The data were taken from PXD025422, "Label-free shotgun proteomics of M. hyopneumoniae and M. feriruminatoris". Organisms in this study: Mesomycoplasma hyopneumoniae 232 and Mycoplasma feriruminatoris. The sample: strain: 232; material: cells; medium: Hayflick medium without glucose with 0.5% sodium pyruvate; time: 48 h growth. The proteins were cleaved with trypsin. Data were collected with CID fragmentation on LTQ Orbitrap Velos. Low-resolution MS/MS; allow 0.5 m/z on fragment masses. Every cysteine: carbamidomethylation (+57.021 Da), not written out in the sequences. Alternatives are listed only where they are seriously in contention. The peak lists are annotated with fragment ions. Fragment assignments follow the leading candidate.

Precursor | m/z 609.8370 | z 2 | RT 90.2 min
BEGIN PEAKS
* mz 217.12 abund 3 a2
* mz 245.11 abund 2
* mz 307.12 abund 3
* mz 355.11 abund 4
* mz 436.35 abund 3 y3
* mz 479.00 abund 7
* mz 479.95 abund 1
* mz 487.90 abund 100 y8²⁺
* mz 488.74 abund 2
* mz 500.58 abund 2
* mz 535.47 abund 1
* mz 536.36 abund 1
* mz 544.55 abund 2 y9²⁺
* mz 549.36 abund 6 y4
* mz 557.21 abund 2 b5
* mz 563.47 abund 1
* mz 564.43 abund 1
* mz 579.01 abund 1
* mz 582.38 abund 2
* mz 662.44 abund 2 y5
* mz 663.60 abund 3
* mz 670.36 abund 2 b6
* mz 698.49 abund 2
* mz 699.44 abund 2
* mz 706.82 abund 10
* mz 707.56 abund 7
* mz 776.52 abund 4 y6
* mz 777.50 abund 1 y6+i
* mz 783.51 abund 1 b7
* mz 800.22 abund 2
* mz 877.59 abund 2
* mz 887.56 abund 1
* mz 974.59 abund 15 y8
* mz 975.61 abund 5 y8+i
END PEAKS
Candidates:
1) MLPTNLLNFR, 99%
PTMs: none | Monoisotopic mass: 1217.6591 Da | Species: Mesomycoplasma hyopneumoniae | Neutral mass: 1217.659 Da | Residues whose order the peaks leave open: P3-T4, N8-R10